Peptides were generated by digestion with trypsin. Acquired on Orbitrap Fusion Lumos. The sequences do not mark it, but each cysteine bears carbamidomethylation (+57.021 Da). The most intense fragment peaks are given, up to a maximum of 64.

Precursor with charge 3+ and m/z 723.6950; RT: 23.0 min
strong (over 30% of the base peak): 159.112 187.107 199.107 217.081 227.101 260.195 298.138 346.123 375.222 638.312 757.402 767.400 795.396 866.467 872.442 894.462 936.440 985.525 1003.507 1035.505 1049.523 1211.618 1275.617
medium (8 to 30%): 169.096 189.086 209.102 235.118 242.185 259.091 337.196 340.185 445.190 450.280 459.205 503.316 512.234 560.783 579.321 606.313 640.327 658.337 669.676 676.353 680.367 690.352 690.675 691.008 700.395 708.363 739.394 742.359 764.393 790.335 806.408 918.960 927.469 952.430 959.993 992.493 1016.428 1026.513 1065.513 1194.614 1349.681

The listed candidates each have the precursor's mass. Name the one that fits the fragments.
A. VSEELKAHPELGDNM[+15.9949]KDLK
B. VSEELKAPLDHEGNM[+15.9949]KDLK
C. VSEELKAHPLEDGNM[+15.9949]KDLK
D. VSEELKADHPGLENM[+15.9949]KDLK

A. Matches (b and y ions) = 17 for A, 11 for B, 15 for C and 12 for D.

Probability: 99%
Peak annotations: 159.11 a2; 169.10 b2-H2O; 187.11 b2; 189.09 int(SE-CO); 199.11 int(PE-CO); 209.10 int(AH); 217.08 int(SE); 227.10 int(PE); 235.12 int(HP); 242.19 y2-H2O; 259.09 int(EE); 260.20 y2; 298.14 b3-H2O; 337.20 int(KAH); 340.19 int(PEL); 346.12 int(SEE); 375.22 y3; 445.19 b4; 450.28 int(LKAH); 459.21 int(SEEL); 503.32 y4; 512.23 int(PELGD); 560.78 b10++; 606.31 y11-CH4SO++; 638.31 y11++; 690.68 y18+++; 691.01 y18+++ M+1; 700.40 y6-CH4SO; 739.39 b7-H2O; 742.36 y13++; 757.40 b7; 764.39 y6; 806.41 y14++; 866.47 a8; 872.44 y8-CH4SO; 894.46 b8; 918.96 y16-NH3++; 927.47 y16++; 936.44 y8; 985.53 y9-CH4SO; 1003.51 y18-CH4SO++; 1035.51 y18++; 1049.52 y9; 1211.62 y11-CH4SO; 1275.62 y11